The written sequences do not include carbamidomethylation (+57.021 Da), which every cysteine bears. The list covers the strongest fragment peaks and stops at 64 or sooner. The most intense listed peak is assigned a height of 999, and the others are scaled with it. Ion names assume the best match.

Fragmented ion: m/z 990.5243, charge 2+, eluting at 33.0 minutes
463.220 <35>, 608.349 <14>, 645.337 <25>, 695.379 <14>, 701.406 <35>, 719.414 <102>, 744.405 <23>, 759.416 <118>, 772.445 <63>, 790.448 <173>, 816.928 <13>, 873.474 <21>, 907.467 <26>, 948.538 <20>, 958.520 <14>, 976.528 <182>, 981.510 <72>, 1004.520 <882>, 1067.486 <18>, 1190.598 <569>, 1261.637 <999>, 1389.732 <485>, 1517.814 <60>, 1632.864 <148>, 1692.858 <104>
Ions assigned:
| m/z | ion |
|---|---|
| 645.337 | y5 |
| 744.405 | y6 +V |
| 907.467 | y7 +Y |
| 1004.520 | y8 +P |
| 1190.598 | y9 +W |
| 1261.637 | y10 +A |
| 1389.732 | y11 +K |
| 1517.814 | y12 +K |
| 759.416 | y12(2+) |
| 1632.864 | y13 +D |
| 816.928 | y13(2+) |
| 873.474 | y14(2+) +I |
| 463.220 | b4 |
| 719.414 | b6 +KK |
| 790.448 | b7 +A |
| 976.528 | b8 +W |
| 1692.858 | b14 |
| 701.406 | b6-H2O |
| 772.445 | b7-H2O |
| 958.520 | b8-H2O |
| 948.538 | a8 |
| 981.510 | prec-H2O(2+) |
Best candidate: SFIDKKAWPYVQNDLR [99%]
Modified residues: none; Calculated monoisotopic mass: 1979.0265 Da; Share of listed intensity explained: 99%; Cleavages seen: 11 of 15; Residues the ladder does not order: S1-F2, Q12-D14, L15-R16

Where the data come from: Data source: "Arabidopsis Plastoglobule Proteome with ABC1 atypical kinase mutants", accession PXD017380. Sample source (organism): Arabidopsis thaliana. Sample details: strain: Col-0; time: 2.5 weeks growth; medium: soil, 16 hour photoperiod. Proteins were proteolysed with trypsin. The peptides were measured on Q Exactive.